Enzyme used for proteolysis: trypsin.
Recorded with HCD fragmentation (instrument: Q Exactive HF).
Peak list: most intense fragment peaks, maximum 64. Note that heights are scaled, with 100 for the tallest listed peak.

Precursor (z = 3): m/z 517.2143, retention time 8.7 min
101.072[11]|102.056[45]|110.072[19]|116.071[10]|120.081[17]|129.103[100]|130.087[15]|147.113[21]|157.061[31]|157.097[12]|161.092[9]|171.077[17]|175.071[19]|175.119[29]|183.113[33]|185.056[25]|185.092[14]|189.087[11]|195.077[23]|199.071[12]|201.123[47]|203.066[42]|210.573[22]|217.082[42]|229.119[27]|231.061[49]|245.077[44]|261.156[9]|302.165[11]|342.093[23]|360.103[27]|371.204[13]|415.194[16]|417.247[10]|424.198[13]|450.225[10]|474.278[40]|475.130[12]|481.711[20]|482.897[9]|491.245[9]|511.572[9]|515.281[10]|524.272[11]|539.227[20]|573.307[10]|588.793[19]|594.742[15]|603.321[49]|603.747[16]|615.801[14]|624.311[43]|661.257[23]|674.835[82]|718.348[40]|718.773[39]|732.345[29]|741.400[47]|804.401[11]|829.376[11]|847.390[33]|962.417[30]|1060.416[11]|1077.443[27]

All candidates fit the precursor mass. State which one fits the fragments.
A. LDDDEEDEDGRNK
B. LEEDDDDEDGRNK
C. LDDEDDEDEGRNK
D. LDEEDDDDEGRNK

Select C (LDDEDDEDEGRNK). Counting the matched b and y ions gives 10 for A, 5 for B, 16 for C and 9 for D.

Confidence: 99%
What each peak is: 102.056 is imm(E) | 129.103 is y1-18 | 130.087 is y1-17 | 147.113 is y1 | 201.123 is a2 | 229.119 is b2 | 261.156 is y2 | 302.165 is y5^2+ | 342.093 is int DDE-18 | 360.103 is int DDE | 415.194 is y7-18^2+ | 424.198 is y7^2+ | 474.278 is y4 | 475.130 is int DDED | 481.711 is y8^2+ | 539.227 is y9^2+ | 594.742 is y10-18^2+ | 603.321 is y5 | 603.747 is y10^2+ | 661.257 is y11^2+ | 718.348 is y6 | 718.773 is y12^2+ | 829.376 is y7-18 | 847.390 is y7 | 962.417 is y8 | 1060.416 is y9-17 | 1077.443 is y9